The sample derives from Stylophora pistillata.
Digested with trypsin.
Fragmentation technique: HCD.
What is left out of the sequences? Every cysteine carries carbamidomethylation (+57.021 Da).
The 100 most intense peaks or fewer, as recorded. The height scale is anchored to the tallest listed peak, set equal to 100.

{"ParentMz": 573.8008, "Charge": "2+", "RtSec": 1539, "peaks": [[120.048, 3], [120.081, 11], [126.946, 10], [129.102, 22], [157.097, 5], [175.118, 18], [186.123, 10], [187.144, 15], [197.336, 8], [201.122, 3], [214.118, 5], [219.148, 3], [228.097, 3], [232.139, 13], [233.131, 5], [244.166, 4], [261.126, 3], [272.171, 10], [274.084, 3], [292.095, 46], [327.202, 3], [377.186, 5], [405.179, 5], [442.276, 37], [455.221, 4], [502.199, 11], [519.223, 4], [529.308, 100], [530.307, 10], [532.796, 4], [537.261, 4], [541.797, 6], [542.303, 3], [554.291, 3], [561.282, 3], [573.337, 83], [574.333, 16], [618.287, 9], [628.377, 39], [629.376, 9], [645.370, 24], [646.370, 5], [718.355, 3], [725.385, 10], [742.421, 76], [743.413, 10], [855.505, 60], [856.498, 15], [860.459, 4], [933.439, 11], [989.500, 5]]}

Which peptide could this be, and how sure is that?
1. SGM[Oxidation]LNVSPIGR | 0.99

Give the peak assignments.
y1 175.12
y2 232.14
y4 442.28
y5 529.31
y6 628.38
y7 742.42
y8 855.51
b3 292.10
b4 405.18
b5 519.22
b6 618.29
y7-17 725.39
b3-64 228.10
b3-18 274.08
b5-64 455.22
b5-17 502.20
b6-64 554.29
a4 377.19
precursor-64^2 541.80
int(NV-28) 186.12
int(NV) 214.12
int(M[Oxidation]L-28) 233.13
int(M[Oxidation]L) 261.13
int(LNV) 327.20
y5 iso1 530.31
precursor-64^2 iso1 542.30
y6 iso1 629.38

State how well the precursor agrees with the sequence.
Computed m/z 573.8004, giving +0.7 ppm error.

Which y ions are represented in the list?
y1, y2, y4, y5, y6, y7 and y8.